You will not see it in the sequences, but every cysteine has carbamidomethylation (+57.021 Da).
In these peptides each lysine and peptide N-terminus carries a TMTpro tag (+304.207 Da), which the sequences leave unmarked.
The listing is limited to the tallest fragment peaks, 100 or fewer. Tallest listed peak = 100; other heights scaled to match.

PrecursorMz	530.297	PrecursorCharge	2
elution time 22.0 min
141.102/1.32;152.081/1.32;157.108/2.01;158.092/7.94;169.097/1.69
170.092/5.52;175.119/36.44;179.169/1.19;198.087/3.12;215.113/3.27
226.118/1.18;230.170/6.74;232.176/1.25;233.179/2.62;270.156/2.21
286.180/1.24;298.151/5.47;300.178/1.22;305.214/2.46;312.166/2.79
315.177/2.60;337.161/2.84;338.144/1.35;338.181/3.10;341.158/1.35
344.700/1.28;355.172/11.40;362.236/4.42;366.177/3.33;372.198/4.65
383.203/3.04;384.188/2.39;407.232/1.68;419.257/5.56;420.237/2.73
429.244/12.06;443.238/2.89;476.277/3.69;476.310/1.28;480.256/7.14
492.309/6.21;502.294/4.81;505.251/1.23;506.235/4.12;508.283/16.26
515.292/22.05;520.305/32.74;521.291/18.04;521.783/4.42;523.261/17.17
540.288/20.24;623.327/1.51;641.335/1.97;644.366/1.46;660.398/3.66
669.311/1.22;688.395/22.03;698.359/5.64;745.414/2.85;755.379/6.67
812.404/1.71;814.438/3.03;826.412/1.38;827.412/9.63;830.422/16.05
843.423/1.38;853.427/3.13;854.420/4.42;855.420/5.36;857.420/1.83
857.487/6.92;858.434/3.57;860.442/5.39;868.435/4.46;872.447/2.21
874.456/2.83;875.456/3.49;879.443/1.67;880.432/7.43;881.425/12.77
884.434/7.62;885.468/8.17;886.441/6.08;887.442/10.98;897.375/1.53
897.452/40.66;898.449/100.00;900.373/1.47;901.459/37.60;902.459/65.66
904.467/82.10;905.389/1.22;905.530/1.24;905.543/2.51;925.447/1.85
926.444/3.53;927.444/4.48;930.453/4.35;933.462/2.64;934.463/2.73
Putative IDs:
* GGTPAGS[Dehydrated]AR: high, 90%
Mods: dehydration on S7
Formula: C38[13C]7H75N13[15N]2O14
Calculated mass: 1058.5793 Da
Source protein: Dihydropyrimidinase-related protein 3 (DPYSL3, Q14195)
Residues: 512-520
Taxon: Homo sapiens
Measured neutral mass: 1058.579 Da
Residues the ladder does not order: none
Fragment annotation: 157.108: y1-H2O+, 158.092: y1-NH3+, 175.119: y1+, 198.087: internal AGS[Dehydrated], 226.118: internal PAG, 298.151: y3-NH3+, 305.214: whole tag, 312.166: y7-H2O++, 315.177: y3+, 355.172: y4-NH3+, 362.236: b1+, 366.177: internal PAGS[Dehydrated]A, 372.198: y4+, 419.257: b2+, 443.238: y5+, 492.309: a3+, 502.294: b3-H2O+, 520.305: b3+, 521.291: parent-H2O++, 521.783: parent-NH3++, 523.261: y6-NH3+, 540.288: y6+, 623.327: y7-H2O+, 641.335: y7+, 660.398: a5+, 688.395: b5+, 698.359: y8+, 745.414: b6+, 814.438: b7+, 885.468: b8+

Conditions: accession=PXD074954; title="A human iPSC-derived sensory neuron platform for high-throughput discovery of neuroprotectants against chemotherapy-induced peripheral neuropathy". The sample was obtained from Homo sapiens. Recorded for this sample: run type: fraction series; extract: Fe-NTA phosphopeptide enrichment; fraction: 9. The protease here was trypsin. Data were collected with HCD fragmentation on Orbitrap Ascend.